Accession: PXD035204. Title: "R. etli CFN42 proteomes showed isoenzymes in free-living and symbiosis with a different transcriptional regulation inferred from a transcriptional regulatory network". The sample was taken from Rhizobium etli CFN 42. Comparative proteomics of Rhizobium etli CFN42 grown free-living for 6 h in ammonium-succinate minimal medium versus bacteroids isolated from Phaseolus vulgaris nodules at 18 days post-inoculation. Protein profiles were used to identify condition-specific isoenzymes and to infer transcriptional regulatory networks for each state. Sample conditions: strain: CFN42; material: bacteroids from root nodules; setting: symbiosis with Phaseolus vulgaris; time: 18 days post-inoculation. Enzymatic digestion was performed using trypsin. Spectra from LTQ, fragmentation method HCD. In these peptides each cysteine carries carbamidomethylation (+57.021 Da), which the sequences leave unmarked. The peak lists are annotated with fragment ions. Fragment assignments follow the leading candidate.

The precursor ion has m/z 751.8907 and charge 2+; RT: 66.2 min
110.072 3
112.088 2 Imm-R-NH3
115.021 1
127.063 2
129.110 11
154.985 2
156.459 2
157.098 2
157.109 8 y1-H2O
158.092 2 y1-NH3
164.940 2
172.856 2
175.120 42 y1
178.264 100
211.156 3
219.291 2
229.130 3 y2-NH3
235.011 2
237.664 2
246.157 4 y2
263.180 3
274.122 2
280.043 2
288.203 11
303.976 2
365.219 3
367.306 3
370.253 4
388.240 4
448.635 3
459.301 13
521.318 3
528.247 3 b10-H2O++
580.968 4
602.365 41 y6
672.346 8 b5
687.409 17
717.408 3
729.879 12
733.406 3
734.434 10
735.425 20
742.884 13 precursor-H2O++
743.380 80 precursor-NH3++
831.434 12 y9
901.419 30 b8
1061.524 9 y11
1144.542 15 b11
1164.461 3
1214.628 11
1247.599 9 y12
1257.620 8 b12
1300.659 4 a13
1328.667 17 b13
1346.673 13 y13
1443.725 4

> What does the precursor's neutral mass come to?
Evaluating 2 × (m/z − 1.00728) gives 1501.767 Da.

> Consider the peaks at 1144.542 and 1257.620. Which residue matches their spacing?
The gap is 113.078, which matches leucine or isoleucine (L/I), residue mass 113.084.

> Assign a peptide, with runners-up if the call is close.
RVWTEGGDTAALAR (near certain, 99%)

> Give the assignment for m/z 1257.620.
m/z 1257.620 = b12; the first 12 residues (RVWTEGGDTAAL), charge 1+.

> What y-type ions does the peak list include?
y1, y2, y6, y9, y11, y12 and y13.